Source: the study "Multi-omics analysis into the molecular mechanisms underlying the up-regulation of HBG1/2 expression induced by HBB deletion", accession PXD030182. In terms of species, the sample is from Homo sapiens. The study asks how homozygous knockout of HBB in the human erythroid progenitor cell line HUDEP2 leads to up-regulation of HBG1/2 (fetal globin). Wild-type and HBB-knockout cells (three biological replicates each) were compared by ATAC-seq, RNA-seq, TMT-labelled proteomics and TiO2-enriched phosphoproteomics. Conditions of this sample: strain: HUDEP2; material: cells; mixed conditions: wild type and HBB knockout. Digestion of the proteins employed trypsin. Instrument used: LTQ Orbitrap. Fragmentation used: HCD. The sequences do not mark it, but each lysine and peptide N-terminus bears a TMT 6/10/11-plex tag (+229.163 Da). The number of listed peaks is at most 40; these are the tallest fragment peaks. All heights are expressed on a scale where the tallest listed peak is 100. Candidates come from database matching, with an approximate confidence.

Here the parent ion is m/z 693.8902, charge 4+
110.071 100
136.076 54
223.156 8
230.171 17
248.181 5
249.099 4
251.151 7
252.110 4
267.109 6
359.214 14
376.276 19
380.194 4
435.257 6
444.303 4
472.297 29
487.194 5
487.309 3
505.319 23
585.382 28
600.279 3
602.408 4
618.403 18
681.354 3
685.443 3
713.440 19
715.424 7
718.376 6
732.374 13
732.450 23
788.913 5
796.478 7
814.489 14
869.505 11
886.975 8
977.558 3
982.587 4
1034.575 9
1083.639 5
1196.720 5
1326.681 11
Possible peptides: {"EILQTYGYEHILTLHNLEK": 0.99}
Modified residues: only the fixed ones; Molecular formula: C122[13C]8H204N28[15N]2O36; Explained intensity: 96%; Backbone bonds with an ion: 17 of 18; Residues whose order the peaks leave open: Y8-E9
Identified fragments:
376.276  y1
505.319  y2
618.403  y3
732.450  y4
869.505  y5
435.257  y5^2
982.587  y6
1083.639  y7
1196.720  y8
359.214  b1
472.297  b2
585.382  b3
713.440  b4
814.489  b5
977.558  b6
1034.575  b7
1326.681  b9
732.374  b10^2
788.913  b11^2
487.309  y2-H2O
715.424  y4-NH3
796.478  b5-H2O
886.975  b13-H2O^2
444.303  a2
685.443  a4
223.156  HI-CO internal
249.099  EH-H2O internal
251.151  HI internal
252.110  HN internal
267.109  EH internal
380.194  EHI internal
487.194  GYEH internal
110.071  immonium H
136.076  immonium Y
230.171  intact tag